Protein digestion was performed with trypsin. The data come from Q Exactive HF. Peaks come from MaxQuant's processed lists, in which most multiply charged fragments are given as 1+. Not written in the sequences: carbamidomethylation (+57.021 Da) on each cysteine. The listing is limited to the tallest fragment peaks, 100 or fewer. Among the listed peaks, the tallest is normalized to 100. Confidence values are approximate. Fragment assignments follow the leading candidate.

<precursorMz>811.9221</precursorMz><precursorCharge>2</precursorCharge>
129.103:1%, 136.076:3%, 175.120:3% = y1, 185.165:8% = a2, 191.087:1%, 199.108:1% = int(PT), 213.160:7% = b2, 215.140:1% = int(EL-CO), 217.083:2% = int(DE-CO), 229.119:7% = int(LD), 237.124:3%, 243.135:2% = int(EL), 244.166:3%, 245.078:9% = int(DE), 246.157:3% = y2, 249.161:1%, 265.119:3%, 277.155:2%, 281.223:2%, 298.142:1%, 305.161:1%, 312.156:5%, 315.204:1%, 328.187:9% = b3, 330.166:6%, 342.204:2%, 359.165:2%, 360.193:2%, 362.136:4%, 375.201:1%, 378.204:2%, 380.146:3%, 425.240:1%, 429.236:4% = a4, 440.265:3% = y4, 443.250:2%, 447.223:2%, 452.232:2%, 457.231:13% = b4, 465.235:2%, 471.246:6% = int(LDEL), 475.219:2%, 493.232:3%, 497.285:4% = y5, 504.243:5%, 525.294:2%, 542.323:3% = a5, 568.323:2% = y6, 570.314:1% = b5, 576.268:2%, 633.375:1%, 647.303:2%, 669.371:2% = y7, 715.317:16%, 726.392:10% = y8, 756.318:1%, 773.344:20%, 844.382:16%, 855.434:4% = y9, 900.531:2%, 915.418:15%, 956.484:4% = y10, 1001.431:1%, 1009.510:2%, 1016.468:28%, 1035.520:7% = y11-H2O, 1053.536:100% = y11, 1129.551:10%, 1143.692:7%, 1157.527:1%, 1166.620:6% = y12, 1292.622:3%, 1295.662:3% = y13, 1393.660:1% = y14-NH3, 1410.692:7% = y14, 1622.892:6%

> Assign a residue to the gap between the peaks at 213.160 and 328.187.
Spacing 115.027 -> aspartate (D), residue mass 115.027.

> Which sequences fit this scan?
* VLDELPTEGTAGPPAR, 0.99

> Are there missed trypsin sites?
Missed cleavages: none.